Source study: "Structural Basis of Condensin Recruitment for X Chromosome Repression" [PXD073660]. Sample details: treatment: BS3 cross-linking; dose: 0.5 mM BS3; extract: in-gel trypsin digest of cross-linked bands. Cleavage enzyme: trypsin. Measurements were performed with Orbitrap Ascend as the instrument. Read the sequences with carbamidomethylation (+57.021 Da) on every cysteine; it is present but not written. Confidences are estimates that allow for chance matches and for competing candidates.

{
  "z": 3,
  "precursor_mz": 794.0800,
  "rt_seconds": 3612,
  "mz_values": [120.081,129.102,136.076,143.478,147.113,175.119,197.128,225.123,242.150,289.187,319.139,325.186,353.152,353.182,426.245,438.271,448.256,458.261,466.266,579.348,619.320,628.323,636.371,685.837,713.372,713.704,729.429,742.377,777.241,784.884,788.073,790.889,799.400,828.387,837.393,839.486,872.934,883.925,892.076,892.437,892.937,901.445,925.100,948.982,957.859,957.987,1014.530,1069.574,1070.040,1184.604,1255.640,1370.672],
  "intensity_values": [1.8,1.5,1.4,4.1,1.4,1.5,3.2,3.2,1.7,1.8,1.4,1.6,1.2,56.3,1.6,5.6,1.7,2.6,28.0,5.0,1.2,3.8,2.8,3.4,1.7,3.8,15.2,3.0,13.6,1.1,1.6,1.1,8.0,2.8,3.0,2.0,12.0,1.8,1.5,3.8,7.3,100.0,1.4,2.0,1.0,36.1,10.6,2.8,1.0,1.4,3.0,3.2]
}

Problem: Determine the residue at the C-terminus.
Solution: Lysine, i.e. K.

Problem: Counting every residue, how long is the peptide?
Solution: Residue count: 21.

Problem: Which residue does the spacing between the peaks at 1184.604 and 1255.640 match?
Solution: The peaks are 71.036 apart, matching alanine (A) with residue mass 71.037.

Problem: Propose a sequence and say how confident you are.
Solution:
#1 (pyro)-QLQLLGFNIDADTEKREHAAK (almost certain, 99%)

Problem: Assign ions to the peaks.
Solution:
120.08,immonium F
129.10,y1-H2O
147.11,y1
197.13,a2
225.12,b2
242.15,int(LQ)
289.19,y3
319.14,int(GFN)
325.19,a3
353.18,b3
426.25,y4
438.27,a4
448.26,b4-H2O
466.27,b4
579.35,b5
619.32,y11-H2O++
628.32,y11++
636.37,b6
685.84,y12++
742.38,y13++
788.07,prec-H2O+++
790.89,y14-NH3++
799.40,y14++
839.49,y7
872.93,y15++
892.44,y16-H2O++
892.94,y16-NH3++
901.45,y16++
948.98,y17-H2O++
957.99,y17++
1014.53,y18++
1069.57,y9
1070.04,y19-NH3++
1184.60,y10
1255.64,y11
1370.67,y12

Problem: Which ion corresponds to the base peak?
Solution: The signal at m/z 901.445 is annotated y16++: the last 16 residues (GFNIDADTEKREHAAK), charge 2+.

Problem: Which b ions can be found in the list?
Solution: b2, b3, b4, b5 and b6.